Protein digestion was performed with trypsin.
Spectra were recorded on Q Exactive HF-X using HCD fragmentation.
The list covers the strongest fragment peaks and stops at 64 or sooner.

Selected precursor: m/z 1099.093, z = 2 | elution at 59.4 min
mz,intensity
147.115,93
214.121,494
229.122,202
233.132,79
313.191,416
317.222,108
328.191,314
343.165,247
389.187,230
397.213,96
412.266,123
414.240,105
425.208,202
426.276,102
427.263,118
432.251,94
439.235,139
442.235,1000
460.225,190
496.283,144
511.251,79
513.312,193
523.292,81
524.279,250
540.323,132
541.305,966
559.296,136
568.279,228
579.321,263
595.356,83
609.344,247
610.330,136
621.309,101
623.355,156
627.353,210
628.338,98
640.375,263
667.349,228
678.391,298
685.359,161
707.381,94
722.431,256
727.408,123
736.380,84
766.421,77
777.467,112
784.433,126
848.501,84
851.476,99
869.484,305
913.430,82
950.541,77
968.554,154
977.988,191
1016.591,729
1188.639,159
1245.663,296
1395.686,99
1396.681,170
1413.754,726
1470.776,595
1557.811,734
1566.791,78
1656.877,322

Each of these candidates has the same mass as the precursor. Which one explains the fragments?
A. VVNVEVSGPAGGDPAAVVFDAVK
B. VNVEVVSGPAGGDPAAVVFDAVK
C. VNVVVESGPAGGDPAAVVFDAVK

Best fit: B
Looking at matched b and y ions, we get 19 for A, 21 for B and 18 for C.

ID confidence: very high, 98%
Annotated peaks: y1 (147.115), b2 (214.121), int(VE) (229.122), b3 (313.191), y3 (317.222), int(VEV) (328.191), int(NVE) (343.165), y4-H2O (414.240), b4-NH3 (425.208), int(VEVV) (427.263), y4 (432.251), b4 (442.235), a5 (513.312), b5-H2O (523.292), b5-NH3 (524.279), b5 (541.305), y5 (579.321), b6 (640.375), y6 (678.391), y15 2+ (707.381), b7 (727.408), b8-H2O (766.421), y7 (777.467), b8 (784.433), y8 (848.501), y10 (1016.591), y12 (1188.639), y13 (1245.663), y15 (1413.754), y16 (1470.776), y17 (1557.811), y18 (1656.877)